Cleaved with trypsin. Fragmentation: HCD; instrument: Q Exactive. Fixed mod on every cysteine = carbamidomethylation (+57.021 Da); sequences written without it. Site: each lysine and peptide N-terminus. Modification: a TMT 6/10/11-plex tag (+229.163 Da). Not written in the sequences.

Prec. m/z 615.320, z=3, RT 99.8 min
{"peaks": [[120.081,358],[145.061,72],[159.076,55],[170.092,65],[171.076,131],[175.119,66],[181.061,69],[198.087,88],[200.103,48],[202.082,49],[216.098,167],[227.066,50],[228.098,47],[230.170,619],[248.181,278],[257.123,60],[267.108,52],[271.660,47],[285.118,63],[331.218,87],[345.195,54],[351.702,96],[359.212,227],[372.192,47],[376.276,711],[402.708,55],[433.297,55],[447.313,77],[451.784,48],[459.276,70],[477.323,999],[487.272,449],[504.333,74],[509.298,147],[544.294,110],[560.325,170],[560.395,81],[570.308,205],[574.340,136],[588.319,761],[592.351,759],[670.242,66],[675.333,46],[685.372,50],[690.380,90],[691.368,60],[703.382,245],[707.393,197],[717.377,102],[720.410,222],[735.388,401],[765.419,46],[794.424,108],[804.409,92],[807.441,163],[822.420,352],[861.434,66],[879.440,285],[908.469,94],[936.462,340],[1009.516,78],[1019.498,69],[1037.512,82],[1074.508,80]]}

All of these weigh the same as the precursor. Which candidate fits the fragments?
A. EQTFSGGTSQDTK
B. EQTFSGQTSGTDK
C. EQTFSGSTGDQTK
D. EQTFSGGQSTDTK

A fits best. b and y ions that find a matching peak: 13 for A, 8 for B, 9 for C and 10 for D.

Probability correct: 0.99
Fragment matches: imm F 120.081, internal SG 145.061, internal GT 159.076, internal SQ-H2O 198.087, internal SGG 202.082, internal SQ 216.098, tag ion 230.170, a(1) 331.218, y(4)-H2O²⁺ 351.702, b(1) 359.212, y(1) 376.276, a(2) 459.276, y(2) 477.323, b(2) 487.272, a(3) 560.325, b(3)-H2O 570.308, y(3)-H2O 574.340, b(3) 588.319, y(3) 592.351, y(4)-NH3 703.382, a(4) 707.393, b(4)-H2O 717.377, y(4) 720.410, b(4) 735.388, a(5) 794.424, b(5)-H2O 804.409, y(5) 807.441, b(5) 822.420, b(6)-H2O 861.434, b(6) 879.440, a(7) 908.469, b(7) 936.462, a(8) 1009.516, b(8)-H2O 1019.498, b(8) 1037.512